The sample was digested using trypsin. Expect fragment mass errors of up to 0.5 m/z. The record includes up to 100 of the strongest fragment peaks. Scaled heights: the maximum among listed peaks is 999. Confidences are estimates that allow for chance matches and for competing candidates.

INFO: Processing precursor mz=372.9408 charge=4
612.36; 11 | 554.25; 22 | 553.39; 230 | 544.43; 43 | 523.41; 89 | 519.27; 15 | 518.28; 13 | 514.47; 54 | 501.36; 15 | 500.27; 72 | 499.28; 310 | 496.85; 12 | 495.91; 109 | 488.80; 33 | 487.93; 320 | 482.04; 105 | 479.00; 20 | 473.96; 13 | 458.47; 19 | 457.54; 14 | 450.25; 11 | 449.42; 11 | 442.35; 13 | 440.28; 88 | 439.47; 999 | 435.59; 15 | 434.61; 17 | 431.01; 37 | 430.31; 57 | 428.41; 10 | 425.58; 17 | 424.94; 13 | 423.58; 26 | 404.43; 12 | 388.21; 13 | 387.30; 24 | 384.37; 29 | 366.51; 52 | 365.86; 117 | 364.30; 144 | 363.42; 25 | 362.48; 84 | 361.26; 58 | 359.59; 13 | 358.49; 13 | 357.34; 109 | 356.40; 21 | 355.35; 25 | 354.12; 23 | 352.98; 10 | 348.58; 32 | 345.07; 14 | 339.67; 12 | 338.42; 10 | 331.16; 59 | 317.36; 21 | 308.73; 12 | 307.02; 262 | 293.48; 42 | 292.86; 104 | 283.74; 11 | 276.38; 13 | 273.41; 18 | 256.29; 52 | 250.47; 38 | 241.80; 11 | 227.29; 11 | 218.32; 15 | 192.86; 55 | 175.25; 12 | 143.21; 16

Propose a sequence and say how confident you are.
RVQDLEDNDKTR
Confidence in the match: confident
Competing matches: n/a

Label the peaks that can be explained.
y7 2+ 439.47; y8 2+ 495.91; y9 2+ 553.39; b2 256.29; b3 384.37; b4 499.28; b5 2+ 307.02; y6-H2O 2+ 365.86; b6-H2O 2+ 362.48; b4 M+1 500.27

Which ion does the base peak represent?
m/z 439.47 is labelled y7 2+, which refers to the last 7 residues (EDNDKTR), charge 2+.